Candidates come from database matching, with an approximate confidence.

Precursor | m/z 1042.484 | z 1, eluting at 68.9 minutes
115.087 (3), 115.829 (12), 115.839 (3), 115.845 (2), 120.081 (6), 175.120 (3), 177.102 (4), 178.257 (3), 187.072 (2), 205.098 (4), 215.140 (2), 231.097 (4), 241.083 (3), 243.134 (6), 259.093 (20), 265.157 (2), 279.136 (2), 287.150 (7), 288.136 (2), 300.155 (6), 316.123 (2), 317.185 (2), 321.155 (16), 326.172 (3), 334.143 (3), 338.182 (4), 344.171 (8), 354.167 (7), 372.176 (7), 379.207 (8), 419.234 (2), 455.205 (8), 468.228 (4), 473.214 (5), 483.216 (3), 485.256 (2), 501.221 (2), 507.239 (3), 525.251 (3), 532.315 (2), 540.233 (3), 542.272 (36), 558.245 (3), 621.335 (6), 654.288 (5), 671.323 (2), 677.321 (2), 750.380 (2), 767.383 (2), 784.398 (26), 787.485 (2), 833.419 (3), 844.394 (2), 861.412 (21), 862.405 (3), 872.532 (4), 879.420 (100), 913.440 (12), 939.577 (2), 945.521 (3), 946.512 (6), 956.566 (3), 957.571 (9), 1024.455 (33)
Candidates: {"EEIEGFRY": 0.99}
Modified residues: none; Elemental formula: C47H67N11O16; Matched intensity: 40%; Bonds covered: 7 of 7; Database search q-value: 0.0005
Fragment assignments: y4 = 542.272, y6 = 784.398, b7 = 861.412, b2 = 259.093, y7 = 913.440, b3 = 372.176, imm(F) = 120.081, internal-EI = 243.134, internal-IEG = 300.155, y5-NH3 = 654.288, internal-GF = 205.098, internal-GF-CO = 177.102, a2 = 231.097, y2 = 338.182, b5-H2O = 540.233, b5 = 558.245, y4-NH3 = 525.251, b4-H2O = 483.216, a7 = 833.419, internal-EGF = 334.143, y5 = 671.323, y3 = 485.256, y6-NH3 = 767.383, b7-NH3 = 844.394, b4 = 501.221, internal-EI-CO = 215.140, internal-EG = 187.072

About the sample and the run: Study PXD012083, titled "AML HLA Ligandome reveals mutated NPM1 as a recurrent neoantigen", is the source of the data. Species of origin: Homo sapiens. The sample: clinical group: acute myeloid leukemia; extract: HLA-bound peptides (immunoprecipitation). Protease digestion: not performed. The experiment used HCD for fragmentation.